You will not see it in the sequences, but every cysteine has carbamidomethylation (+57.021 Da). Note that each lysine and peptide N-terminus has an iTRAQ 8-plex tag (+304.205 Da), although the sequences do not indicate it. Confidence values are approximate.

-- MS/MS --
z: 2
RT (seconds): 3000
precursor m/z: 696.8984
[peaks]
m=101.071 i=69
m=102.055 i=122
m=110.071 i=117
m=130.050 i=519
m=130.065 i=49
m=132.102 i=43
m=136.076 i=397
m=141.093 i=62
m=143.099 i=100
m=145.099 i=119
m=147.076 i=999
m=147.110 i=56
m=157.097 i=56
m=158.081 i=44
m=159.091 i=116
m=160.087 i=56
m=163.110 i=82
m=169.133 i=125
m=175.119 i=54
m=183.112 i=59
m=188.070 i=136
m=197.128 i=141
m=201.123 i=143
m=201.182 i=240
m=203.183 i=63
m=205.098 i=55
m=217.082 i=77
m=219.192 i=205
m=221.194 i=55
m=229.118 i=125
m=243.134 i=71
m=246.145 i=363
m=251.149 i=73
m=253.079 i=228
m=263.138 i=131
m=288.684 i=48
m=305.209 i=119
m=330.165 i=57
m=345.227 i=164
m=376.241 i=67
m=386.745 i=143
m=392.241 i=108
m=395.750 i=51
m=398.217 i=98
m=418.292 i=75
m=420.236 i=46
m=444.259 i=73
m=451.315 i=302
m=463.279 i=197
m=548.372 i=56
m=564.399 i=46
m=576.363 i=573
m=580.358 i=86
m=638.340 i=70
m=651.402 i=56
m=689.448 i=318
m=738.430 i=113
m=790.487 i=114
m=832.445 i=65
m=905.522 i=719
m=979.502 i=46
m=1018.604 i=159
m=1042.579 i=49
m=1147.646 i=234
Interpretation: SALITDIEVQ (confidence 99%)
Modified residues: only the fixed ones | Precursor mass error: +0.6 ppm | Matched intensity: 52% | Protein match: Laminin subunit gamma-1 (C7M84_012048, A0A3R7NXU5) | Taxon: Penaeus vannamei | Neutral mass: 1391.782 Da | Termini: one end was not made by the enzyme
Identified fragments: 147.076: y(1), 905.522: b(6), 576.363: b(3), 130.050: y(1)-NH3, 246.145: y(2), 689.448: b(4), 1147.646: b(8), 463.279: b(2), 1018.604: b(7), 229.118: y(2)-NH3, 102.055: E immonium, 305.209: intact tag, 790.487: b(5), 392.241: b(1), 217.082: int(TD), 243.134: int(IE), 101.071: Q immonium, 330.165: int(ITD), 548.372: a(3)

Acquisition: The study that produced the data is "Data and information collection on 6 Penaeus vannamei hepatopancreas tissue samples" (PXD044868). Species: Penaeus vannamei. Conditions of this sample: material: hepatopancreas; treatment: white spot syndrome virus infection; time: 12 h post infection. Proteins were subjected to digestion with trypsin. Data were collected on Q Exactive HF.